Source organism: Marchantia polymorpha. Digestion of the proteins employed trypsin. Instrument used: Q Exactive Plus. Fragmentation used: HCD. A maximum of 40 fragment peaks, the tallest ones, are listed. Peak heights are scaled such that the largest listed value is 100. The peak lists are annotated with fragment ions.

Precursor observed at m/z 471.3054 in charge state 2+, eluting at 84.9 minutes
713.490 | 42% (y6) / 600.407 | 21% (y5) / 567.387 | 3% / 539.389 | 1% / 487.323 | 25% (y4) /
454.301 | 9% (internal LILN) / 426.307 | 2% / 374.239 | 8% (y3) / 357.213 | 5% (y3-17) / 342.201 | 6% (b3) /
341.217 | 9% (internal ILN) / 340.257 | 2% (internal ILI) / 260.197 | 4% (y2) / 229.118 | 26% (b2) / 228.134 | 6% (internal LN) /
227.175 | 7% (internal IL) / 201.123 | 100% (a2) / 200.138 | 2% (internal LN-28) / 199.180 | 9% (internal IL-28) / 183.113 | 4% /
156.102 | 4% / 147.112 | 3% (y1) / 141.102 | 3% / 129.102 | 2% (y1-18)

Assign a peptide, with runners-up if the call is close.
DILILNLK, confident, 99%

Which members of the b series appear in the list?
b2 and b3.

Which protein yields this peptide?
Small ribosomal subunit protein uS8c (rps8, P06362), residues 57 to 64.